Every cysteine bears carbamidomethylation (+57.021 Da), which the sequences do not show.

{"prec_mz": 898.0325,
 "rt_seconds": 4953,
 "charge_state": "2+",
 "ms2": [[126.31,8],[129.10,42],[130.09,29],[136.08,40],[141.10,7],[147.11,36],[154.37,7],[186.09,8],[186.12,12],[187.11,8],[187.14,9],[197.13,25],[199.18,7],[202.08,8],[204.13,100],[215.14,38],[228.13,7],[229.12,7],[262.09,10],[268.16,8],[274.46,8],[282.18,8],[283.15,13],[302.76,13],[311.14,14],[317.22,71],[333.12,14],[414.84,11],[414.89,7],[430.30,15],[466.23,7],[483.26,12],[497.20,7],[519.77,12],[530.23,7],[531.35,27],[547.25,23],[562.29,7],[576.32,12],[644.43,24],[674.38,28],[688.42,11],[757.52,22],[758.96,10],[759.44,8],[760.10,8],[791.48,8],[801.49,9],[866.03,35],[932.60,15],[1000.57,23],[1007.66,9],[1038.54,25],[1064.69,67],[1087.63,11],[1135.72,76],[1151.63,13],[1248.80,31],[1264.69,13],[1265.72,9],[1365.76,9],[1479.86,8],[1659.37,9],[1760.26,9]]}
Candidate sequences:
#1 LTANM[Oxidation]IAGHLLLTLLGK, secure, 99%
Calculated mass: 1794.0437 Da
Bonds covered: 12 of 16
Protein match: ATP synthase subunit a (atp6, B6E0P6)
Protein positions: 161-177
Organism: Drosophila melanogaster
Neutral mass: 1794.050 Da
Fragment matches: 129.10 y1-H2O; 130.09 y1-NH3; 147.11 y1; 186.09 int. AN; 186.12 y2-H2O; 187.11 y2-NH3; 187.14 a2; 197.13 b2-H2O; 204.13 y2; 215.14 b2; 262.09 int. NM[Oxidation]; 268.16 b3-H2O; 317.22 y3; 333.12 int. ANM[Oxidation]; 430.30 y4; 483.26 b5-CH4SO; 519.77 b10 2+; 530.23 b5-NH3; 531.35 y5; 547.25 b5; 576.32 b11 2+; 644.43 y6; 674.38 b13-H2O 2+; 757.52 y7; 866.03 precursor-CH4SO 2+; 1007.66 y9; 1038.54 b10; 1064.69 y10; 1087.63 b11-CH4SO; 1135.72 y11; 1151.63 b11; 1248.80 y12; 1264.69 b12; 1365.76 b13

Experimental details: Organism of origin: Drosophila melanogaster. The sample: material: flight muscle. Digestion protease: trypsin. The measurements used Q Exactive HF as the mass spectrometer and HCD for fragmentation.